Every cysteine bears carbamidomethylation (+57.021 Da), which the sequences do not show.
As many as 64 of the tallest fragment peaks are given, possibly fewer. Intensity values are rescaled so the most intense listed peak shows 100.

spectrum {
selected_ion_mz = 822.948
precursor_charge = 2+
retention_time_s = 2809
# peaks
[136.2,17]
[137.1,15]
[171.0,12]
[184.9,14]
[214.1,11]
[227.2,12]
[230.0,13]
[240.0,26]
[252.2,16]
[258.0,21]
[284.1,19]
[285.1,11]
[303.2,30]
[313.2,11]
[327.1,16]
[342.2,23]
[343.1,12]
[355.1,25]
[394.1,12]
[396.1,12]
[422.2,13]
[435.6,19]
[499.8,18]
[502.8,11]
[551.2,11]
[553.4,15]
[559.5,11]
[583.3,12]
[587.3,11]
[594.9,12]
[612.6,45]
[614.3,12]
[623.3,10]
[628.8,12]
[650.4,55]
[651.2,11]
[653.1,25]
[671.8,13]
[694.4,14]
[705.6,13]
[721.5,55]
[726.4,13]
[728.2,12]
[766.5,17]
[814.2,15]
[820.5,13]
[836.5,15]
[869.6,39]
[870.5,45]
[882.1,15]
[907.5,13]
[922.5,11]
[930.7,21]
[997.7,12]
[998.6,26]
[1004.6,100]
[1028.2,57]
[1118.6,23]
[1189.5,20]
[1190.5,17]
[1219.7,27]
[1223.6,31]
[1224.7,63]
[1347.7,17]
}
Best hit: ALIGATNPADAPPGTIR[Label:13C(6)15N(4)] - 0.99
Calculated mass: 1643.8870 Da; Explained intensity: 32%; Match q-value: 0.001; From protein: Nucleoside diphosphate kinase 3 (NME3, Q13232); Precursor neutral mass: 1643.881 Da
Assignments: y10 at 1004.6, y7 at 721.5, y6 at 650.4, y12 at 1219.7, b4 at 355.1, y11 at 1118.6, b13 at 1189.5, b13 13C at 1190.5, y14 or b15 at 1347.7, y5 at 553.4, precursor-H2O++ at 814.2, y8 at 836.5, y9 at 907.5, y6 13C at 651.2, y10++ at 502.8, b7-H2O at 623.3

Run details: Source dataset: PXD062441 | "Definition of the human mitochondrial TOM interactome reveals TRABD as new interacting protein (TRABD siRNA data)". Organism: Homo sapiens. SILAC-labelled HEK293 Flp-In T-REx cells, siRNA knockdown for 72 h, equal lysate amounts mixed, urea lysis, reduction/alkylation, tryptic in-solution digestion; Vanquish Neo UHPLC coupled to Orbitrap Ascend Tribrid. The sample: strain: HEK293 Flp-In T-REx; material: whole cell lysate; medium: SILAC DMEM high glucose with 10% dialyzed FBS; time: 72 h after siRNA transfection; silac mix: TRABD siRNA versus non-targeting siRNA. enzyme=trypsin. Instrument: Orbitrap Ascend; fragmentation: HCD. Fragment m/z values are accurate only to about 0.5.